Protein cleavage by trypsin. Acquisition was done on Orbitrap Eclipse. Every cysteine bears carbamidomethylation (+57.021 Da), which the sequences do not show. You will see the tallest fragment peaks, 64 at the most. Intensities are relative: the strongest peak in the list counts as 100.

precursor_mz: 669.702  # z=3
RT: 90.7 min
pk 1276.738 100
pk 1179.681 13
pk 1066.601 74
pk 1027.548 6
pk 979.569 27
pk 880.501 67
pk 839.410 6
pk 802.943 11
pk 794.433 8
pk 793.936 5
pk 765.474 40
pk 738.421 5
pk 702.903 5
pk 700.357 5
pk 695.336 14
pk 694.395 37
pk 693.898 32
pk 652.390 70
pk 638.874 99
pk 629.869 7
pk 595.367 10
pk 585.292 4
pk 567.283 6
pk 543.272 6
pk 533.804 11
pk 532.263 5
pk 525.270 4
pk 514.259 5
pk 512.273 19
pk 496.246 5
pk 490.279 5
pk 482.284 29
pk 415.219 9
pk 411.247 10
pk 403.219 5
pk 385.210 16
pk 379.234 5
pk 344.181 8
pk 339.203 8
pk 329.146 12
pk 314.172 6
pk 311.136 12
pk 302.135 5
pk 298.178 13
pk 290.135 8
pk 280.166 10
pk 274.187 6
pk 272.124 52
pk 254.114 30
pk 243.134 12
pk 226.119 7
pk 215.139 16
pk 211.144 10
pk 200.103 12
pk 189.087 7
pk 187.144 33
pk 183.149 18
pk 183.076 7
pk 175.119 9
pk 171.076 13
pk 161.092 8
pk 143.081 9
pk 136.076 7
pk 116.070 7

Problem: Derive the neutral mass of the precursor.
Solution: Using (m/z − 1.00728) × 3, the mass is 2006.084 Da.

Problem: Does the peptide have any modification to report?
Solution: No reportable modification.

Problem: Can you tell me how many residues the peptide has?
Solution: It contains 19 residues.

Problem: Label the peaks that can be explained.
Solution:
| m/z | ion |
|---|---|
| 161.092 | a2 |
| 171.076 | b2-H2O |
| 175.119 | y1 |
| 183.149 | internal PL-CO |
| 187.144 | internal TI-CO |
| 189.087 | b2 |
| 200.103 | internal AQ |
| 211.144 | internal PL |
| 215.139 | internal TI |
| 226.119 | internal QP |
| 243.134 | internal IE |
| 272.124 | b3-H2O |
| 274.187 | y2 |
| 280.166 | internal PLS-H2O |
| 290.135 | b3 |
| 298.178 | internal PLS |
| 302.135 | internal SVD |
| 311.136 | internal EAQ-H2O |
| 314.172 | internal IEA |
| 329.146 | internal EAQ |
| 339.203 | internal QPL |
| 344.181 | internal TIE |
| 385.210 | b4-H2O |
| 403.219 | b4 |
| 411.247 | y3 |
| 415.219 | internal TIEA |
| 482.284 | y4 |
| 512.273 | internal PLSVD |
| 532.263 | b5 |
| 533.804 | y10 2+ |
| 585.292 | b6-H2O |
| 595.367 | y5 |
| 629.869 | y12-H2O 2+ |
| 638.874 | y12 2+ |
| 652.390 | y6 |
| 693.898 | y13-H2O 2+ |
| 694.395 | y13-NH3 2+ |
| 702.903 | y13 2+ |
| 738.421 | y14 2+ |
| 765.474 | y7 |
| 793.936 | y15-H2O 2+ |
| 794.433 | y15-NH3 2+ |
| 802.943 | y15 2+ |
| 880.501 | y8 |
| 979.569 | y9 |
| 1066.601 | y10 |
| 1179.681 | y11 |
| 1276.738 | y12 |

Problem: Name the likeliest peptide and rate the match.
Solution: STTIEAQPLSVDIGIAHVR
Reliability: firm

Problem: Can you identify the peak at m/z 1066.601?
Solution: The m/z 1066.601 peak is y10, meaning the last 10 residues (SVDIGIAHVR), charge 1+.

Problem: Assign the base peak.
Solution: m/z 1276.738 is labelled y12, which refers to the last 12 residues (PLSVDIGIAHVR), charge 1+.